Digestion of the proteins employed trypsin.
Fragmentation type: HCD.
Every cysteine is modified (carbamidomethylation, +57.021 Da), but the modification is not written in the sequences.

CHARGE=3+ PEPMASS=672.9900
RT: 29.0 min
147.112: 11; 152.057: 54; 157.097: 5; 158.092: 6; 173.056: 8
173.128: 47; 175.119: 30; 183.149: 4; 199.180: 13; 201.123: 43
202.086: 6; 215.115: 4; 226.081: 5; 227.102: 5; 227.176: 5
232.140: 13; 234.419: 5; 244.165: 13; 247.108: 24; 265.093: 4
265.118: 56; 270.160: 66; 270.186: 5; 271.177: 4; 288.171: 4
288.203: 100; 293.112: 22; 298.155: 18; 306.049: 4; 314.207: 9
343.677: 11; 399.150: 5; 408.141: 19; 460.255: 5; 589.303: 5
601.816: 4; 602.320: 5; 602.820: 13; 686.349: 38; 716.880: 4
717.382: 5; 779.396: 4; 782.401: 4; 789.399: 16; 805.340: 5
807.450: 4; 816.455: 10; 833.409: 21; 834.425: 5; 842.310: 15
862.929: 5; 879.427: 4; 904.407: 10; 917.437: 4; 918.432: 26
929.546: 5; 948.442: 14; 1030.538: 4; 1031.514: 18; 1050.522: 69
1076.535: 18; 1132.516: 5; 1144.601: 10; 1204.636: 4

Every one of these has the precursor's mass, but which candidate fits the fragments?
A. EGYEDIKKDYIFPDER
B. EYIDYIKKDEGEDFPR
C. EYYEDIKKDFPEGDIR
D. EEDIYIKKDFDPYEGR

Best fit: C
Matched b and y fragment ions: 2 for A, 3 for B, 14 for C and 2 for D.

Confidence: 99%
Annotated peaks: {"y1": 175.119, "y2": 288.203, "y4": 460.255, "y5": 589.303, "y6": 686.349, "y6++": 343.677, "y7": 833.409, "y8": 948.442, "y9": 1076.535, "y10": 1204.636, "y10++": 602.820, "y12++": 716.880, "y14++": 862.929, "b2": 293.112, "y1-NH3": 158.092, "y2-NH3": 271.177, "a2": 265.118, "internal PEGD": 399.150, "internal YED": 408.141, "y12++ isotope": 717.382}